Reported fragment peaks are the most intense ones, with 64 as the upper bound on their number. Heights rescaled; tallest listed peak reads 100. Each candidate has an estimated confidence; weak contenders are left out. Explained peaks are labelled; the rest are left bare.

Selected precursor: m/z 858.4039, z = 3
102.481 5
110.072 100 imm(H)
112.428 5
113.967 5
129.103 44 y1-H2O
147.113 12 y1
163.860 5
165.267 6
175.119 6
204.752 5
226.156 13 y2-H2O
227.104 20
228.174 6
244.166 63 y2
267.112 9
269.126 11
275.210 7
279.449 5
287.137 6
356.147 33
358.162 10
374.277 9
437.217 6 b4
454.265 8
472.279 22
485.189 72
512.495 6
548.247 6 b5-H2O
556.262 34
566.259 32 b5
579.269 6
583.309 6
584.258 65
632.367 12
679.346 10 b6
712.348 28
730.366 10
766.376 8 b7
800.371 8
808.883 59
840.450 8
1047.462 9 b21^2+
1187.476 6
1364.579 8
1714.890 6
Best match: LGEHELSVTSASGEHADSGDNVHPK [90%]
Calculated monoisotopic mass: 2572.1790 Da
Precursor error: +4.2 ppm
Matched intensity: 37%
Neutral mass: 2572.190 Da
Order not fixed by the main ion series: L1-H4, V8-N21, V22-H23

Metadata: The origin of the sample is Neurospora crassa. The sample: strain: FGSC 2489; genotype: wild type; medium: Vogel's salts, pre-grown on 2% sucrose; treatment: D-xylose; dose: 2 mM; time: 2 minute. Enzyme: trypsin. These spectra were measured on Q Exactive.